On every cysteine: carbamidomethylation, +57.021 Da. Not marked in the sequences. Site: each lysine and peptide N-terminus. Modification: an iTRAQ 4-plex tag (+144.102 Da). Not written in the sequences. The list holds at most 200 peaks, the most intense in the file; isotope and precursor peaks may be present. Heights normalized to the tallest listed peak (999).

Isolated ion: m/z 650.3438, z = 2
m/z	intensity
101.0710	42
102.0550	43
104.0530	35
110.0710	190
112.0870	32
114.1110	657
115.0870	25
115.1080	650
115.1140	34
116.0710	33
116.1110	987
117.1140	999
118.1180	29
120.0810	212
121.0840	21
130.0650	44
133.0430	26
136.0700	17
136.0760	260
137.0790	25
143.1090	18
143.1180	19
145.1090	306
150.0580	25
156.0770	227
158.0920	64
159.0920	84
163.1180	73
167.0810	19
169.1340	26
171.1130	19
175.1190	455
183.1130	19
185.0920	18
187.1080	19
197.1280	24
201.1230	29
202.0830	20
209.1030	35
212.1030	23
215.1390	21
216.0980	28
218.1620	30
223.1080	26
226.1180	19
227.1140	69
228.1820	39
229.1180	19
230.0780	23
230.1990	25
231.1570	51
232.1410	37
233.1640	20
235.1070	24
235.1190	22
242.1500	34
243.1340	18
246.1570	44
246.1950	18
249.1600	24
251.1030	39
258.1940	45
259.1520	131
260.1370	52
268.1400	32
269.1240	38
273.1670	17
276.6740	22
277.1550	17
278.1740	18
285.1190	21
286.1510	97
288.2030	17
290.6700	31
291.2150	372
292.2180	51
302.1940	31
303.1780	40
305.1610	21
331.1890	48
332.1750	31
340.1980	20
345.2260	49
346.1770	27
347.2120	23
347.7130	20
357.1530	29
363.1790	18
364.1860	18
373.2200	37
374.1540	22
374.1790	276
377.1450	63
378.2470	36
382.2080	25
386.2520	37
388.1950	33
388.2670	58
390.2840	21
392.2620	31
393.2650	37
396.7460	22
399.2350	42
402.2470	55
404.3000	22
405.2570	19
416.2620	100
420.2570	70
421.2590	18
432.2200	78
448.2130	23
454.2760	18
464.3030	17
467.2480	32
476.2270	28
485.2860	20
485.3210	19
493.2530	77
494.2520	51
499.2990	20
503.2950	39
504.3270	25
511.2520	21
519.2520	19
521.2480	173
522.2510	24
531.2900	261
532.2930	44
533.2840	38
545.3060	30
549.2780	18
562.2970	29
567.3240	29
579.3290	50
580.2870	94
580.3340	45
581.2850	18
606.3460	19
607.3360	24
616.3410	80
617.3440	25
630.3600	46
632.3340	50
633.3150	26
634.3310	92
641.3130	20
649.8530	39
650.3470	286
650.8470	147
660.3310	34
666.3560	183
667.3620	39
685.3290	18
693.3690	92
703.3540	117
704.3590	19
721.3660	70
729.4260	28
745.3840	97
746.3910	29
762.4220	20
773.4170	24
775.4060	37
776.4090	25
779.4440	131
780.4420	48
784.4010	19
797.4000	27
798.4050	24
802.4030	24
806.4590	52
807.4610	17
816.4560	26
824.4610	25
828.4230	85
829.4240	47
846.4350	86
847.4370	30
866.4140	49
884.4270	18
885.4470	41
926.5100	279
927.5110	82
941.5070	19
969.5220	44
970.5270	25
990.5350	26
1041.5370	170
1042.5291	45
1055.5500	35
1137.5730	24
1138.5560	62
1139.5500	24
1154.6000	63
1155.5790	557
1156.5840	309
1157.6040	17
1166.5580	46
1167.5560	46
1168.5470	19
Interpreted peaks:
m/z 175.1190: y1 +R
m/z 303.1780: y2 +Q
m/z 416.2620: y3 +L
m/z 579.3290: y4 +Y
m/z 666.3560: y5 +S
m/z 779.4440: y6 +I
m/z 926.5100: y7 +F
m/z 1041.5370: y8 +D
m/z 259.1520: b1 +N
m/z 374.1790: b2 +D
m/z 521.2480: b3 +F
m/z 634.3310: b4 +I
m/z 721.3660: b5 +S
m/z 884.4270: b6 +Y
m/z 158.0920: y1-NH3
m/z 286.1510: y2-NH3
m/z 399.2350: y3-NH3
m/z 562.2970: y4-NH3
m/z 762.4220: y6-NH3
m/z 357.1530: b2-NH3
m/z 703.3540: b5-H2O
m/z 866.4140: b6-H2O
m/z 231.1570: a1
m/z 493.2530: a3
m/z 693.3690: a5
m/z 650.3470: precursor++
m/z 346.1770: int ISY-H2O
m/z 364.1860: int ISY
m/z 511.2520: int FISY
m/z 101.0710: imm. Q
m/z 112.0870: imm. R-NH3
m/z 120.0810: imm. F
m/z 136.0760: imm. Y
m/z 145.1090: intact tag
m/z 114.1110: tag reporter
m/z 115.1080: tag reporter
m/z 115.1140: tag reporter
m/z 116.1110: tag reporter
m/z 117.1140: tag reporter
m/z 118.1180: tag reporter M+1
m/z 121.0840: imm. F M+1
m/z 137.0790: imm. Y M+1
m/z 494.2520: a3 M+1
m/z 522.2510: b3 M+1
m/z 650.8470: precursor++ M+1
m/z 667.3620: y5 M+1
m/z 704.3590: b5-H2O M+1
m/z 780.4420: y6 M+1
m/z 927.5110: y7 M+1
Likeliest peptide: NDFISYLQR
Confidence: 99%
PTMs: only the fixed ones
Molecular formula: C56[13C]3H90N15[15N]O17
Monoisotopic mass: 1298.6741 Da
Matched intensity: 54%
Protein match: Protein disulfide-isomerase A3 (Pdia3, P27773)
Species: Mus musculus
Precursor neutral mass: 1298.673 Da
Specificity: one end was not made by the enzyme
Residues whose order the peaks leave open: none

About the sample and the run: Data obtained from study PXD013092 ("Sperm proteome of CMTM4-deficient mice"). The sample comes from Mus musculus. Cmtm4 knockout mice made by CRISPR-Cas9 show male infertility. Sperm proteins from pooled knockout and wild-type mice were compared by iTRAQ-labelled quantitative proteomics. Experimental condition: material: sperm; itraq mix: Cmtm4 knockout and wild type. Digestion: trypsin. The measurements were made on Q Exactive.